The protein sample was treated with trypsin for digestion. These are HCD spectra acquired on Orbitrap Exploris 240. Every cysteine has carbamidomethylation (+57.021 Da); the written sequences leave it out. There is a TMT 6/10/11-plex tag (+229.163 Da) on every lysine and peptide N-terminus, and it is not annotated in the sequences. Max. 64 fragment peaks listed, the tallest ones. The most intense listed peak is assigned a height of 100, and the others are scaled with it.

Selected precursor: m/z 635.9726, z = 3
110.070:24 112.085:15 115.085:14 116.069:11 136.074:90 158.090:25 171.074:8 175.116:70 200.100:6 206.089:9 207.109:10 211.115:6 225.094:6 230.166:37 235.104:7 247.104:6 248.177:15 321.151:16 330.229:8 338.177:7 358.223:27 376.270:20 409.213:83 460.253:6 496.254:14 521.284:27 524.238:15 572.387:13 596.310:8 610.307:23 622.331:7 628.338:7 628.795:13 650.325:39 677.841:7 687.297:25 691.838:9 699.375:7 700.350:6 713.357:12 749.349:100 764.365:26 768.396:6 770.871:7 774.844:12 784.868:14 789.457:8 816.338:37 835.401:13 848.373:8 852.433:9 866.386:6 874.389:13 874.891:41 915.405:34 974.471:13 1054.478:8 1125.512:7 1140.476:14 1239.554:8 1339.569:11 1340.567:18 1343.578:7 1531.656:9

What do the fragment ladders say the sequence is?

Precursor neutral mass is 1904.896 Da (m/z 635.9726, charge state 3+).

Reading the y ions from the C-terminus, with water plus a proton (19.018) as the start:
y1 175.116: +156.098 = R
y2 338.177: +163.061 = Y
y3 409.213: +71.036 = A
y4 524.238: +115.025 = D
y5 687.297: +163.059 = Y
y6 816.338: +129.041 = E
y7 915.405: +99.067 = V
Final y -> MH+: 990.50 = residues left unassigned

With a proton (1.007) as the starting point, the b ladder from the N-terminus reads:
b1 358.223: +357.216 = Q with the terminal +229.16
b2 521.284: +163.061 = Y
b3 650.325: +129.041 = E
b4 764.365: +114.040 = N
b5 835.401: +71.036 = A

Between the cleavages of b 835.401 and y 915.405, by the precursor mass: 156.10 = R

The matching peptide is QYENARVEYDAYR; 1904.922 Da is its calculated mass.

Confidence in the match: firm
Annotated peaks: R-17 immonium 112.085 | Y immonium 136.074 | y1-17 158.090 | y1 175.116 | internal AY-28 207.109 | whole tag 230.166 | internal AY 235.104 | y2-17 321.151 | a1 330.229 | y2 338.177 | b1 358.223 | y3 409.213 | b6(2+) 496.254 | b2 521.284 | y4 524.238 | b8(2+) 610.307 | a3 622.331 | y10(2+) 628.795 | b3 650.325 | y5 687.297 | b9(2+) 691.838 | b10(2+) 749.349 | b4 764.365 | y12(2+) 774.844 | b11(2+) 784.868 | y6 816.338 | b5 835.401 | y7 915.405 | b6-17 974.471 | y8-17 1054.478 | y9-17 1125.512 | y10-17 1239.554 | y12-17 1531.656